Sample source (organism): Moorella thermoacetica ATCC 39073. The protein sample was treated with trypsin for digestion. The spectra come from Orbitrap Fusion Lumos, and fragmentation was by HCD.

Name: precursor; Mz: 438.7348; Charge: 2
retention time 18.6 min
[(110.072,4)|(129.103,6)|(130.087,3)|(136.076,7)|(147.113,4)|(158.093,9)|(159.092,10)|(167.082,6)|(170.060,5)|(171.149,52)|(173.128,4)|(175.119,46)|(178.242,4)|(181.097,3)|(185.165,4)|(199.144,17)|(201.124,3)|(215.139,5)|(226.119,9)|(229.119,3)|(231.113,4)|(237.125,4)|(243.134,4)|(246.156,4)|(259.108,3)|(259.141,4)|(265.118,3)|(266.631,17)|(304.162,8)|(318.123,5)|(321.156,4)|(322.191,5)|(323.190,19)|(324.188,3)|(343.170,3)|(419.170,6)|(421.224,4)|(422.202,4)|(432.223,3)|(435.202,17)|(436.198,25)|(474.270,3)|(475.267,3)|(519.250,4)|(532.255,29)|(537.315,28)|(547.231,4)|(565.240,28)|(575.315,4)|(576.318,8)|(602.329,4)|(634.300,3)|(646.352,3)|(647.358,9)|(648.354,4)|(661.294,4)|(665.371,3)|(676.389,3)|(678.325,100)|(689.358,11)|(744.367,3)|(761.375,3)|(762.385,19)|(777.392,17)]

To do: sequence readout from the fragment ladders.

With m/z 438.7348 and charge 2+, the precursor has a neutral mass of 875.455 Da.

Stepping through the y ions from the C-terminus, beginning from water plus a proton (19.018):
y1 175.119: +156.101 = R
y3 436.198: +261.079 = a gap that may be C(+57.02) + T, or M(+15.99) + N (this step gives no order)
y4 565.240: +129.042 = E
y5 678.325: +113.085 = L/I
y6 777.392: +99.067 = V
End of the y ladder to MH+: 99.07 = V

What the steps support is VVLE{261.079}R; they leave the rest open. I and L are not distinguished.

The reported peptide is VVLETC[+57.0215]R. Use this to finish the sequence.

- TC[+57.0215]: calculated 261.078, observed 261.079
The peptide's calculated mass is 875.453 Da.

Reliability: confident
Identified fragments: y1 +R = 175.12, y3 +TC[+57.0215] = 436.20, y4 +E = 565.24, y5 +L = 678.33, y6 +V = 777.39, b2 +VV = 199.14, y1-NH3 = 158.09, y2-NH3 = 318.12, y3-NH3 = 419.17, y4-H2O = 547.23, y5-NH3 = 661.29, a2 = 171.15, internal-LE-CO = 215.14, internal-LE = 243.13